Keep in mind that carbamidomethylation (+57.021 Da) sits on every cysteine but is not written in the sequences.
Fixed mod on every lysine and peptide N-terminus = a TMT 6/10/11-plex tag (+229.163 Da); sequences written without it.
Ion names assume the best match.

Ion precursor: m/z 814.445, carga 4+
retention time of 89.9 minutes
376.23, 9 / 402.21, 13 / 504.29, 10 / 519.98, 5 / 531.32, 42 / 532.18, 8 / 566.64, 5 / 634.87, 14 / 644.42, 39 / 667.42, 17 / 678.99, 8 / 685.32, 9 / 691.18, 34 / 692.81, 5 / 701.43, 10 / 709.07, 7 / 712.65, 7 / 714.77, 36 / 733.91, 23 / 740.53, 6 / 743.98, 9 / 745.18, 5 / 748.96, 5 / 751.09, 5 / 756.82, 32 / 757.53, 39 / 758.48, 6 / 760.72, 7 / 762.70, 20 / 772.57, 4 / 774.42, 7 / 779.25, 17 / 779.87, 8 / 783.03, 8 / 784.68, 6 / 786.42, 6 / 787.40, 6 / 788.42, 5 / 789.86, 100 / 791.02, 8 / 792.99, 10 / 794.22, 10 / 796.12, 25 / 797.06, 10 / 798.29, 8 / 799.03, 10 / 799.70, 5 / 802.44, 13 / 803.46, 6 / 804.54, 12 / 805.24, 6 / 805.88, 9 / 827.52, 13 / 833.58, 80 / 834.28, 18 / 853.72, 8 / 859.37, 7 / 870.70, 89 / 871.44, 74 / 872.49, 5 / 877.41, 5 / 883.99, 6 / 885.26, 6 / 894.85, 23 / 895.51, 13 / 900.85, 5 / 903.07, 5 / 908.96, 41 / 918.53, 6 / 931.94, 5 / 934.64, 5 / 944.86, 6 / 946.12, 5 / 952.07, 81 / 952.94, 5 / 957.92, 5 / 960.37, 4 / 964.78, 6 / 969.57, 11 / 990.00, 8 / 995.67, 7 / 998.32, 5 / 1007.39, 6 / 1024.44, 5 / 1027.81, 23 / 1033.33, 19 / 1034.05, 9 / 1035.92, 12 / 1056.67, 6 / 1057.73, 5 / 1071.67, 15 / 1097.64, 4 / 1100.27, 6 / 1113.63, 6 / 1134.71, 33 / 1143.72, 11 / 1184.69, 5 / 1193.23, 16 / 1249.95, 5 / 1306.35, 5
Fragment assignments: y3 = 402.21; y4 = 531.32; y4 13C = 532.18; y5 = 644.42; y14++ = 733.91; b9++ = 743.98; y6 = 757.53; y6 13C = 758.48; b5 = 772.57; y7 = 870.70; y17++ = 885.26; b13++ = 952.07; y8 = 969.57; b15++ = 1035.92; y9 = 1056.67; b16++ = 1071.67; b17++ = 1100.27; y10 = 1113.63; b18-H2O++ = 1134.71; b18++ = 1143.72; b19++ = 1193.23; b21++ = 1306.35
Proposed sequence: D(+14.02)CVGPEVEKACANPAAGSVILLENLR
Confidence: long shot, 35%
Next best: DCVGPEVE(+14.02)KACANPAAGSVILLENLR - long shot, 30%; DCVGPE(+14.02)VEKACANPAAGSVILLENLR - long shot, 25%
Protein's organism: Homo sapiens

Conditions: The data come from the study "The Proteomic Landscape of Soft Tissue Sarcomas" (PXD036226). The sample material stems from Homo sapiens. Sample details: material: formalin-fixed paraffin-embedded tumour tissue; clinical group: soft tissue sarcoma; mixed: 10 sarcoma patient samples plus pooled reference; fraction: high-pH fraction 04. The digest was prepared with trypsin. Setup: Orbitrap Fusion Lumos, CID. Fragment tolerance: 0.5 m/z.